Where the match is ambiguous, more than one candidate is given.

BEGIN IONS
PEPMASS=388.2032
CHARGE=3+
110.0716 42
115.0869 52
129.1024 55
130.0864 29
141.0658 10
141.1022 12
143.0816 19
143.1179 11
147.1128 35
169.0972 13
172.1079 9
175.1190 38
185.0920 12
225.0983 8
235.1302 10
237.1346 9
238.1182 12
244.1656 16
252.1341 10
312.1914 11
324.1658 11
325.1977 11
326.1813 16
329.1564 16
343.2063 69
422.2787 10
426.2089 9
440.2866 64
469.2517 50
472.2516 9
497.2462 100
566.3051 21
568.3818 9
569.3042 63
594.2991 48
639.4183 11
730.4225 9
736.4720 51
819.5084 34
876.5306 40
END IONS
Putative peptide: GDRPAPPEPAR
Confidence: almost certain
Could also be: -
Modified residues: none
Matched intensity: 43%
Bond coverage: 7 of 10
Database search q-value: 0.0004
Neutral mass: 1161.588 Da
Residues the ladder does not order: G1-R3, P9-A10
Assigned peaks: 172.11: y3++; 175.12: y1; 325.20: y3-H2O; 326.18: y3-NH3; 329.16: b3; 343.21: y3; 426.21: b4; 469.25: a5; 472.25: y4; 497.25: b5; 566.31: a6; 569.30: y5; 594.30: b6

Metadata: Species listed for the study: Spodoptera frugiperda and Trichoplusia ni. Sample details: strain: Sf21; material: cells; extract: tryptic peptides, high pH reversed-phase prefractionated; method: MaxQuant Andromeda peak list, HCD FTMS. Proteolysis: trypsin. Where isotope peaks gave a fragment's charge, it was converted to its singly charged m/z.